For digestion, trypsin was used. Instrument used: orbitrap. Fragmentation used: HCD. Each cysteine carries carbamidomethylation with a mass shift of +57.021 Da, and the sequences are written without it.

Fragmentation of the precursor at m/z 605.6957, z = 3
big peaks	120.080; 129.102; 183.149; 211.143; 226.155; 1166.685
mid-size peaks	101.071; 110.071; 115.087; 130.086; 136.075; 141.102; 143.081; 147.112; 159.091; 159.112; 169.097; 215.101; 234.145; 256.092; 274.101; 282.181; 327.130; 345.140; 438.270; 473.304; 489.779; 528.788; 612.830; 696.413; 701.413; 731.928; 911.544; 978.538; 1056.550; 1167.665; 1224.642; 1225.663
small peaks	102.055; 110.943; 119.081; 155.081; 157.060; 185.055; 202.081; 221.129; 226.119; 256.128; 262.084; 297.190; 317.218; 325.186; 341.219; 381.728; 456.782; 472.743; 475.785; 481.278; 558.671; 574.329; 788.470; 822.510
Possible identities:
#1 AAPLAPKPGTPLQ(+0.98)VGVGLK | 0.98
PTMs: deamidation on Q13 | Elemental formula: C84H143N21O23 | Theoretical neutral mass: 1814.0666 Da | Error: -0.7 ppm | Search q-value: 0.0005 | Precursor neutral mass: 1814.065 Da
Ions assigned: {"147.112": "y1", "317.218": "y3", "159.112": "y3^2", "473.304": "y5", "701.413": "y7", "911.544": "y9", "1166.685": "y12", "696.413": "y14^2", "731.928": "y15^2", "788.470": "y16^2", "143.081": "b2", "129.102": "y1-H2O", "130.086": "y1-NH3", "115.087": "a2", "256.128": "PGT internal", "282.181": "APL internal", "297.190": "APK internal", "481.278": "PKPGT internal"}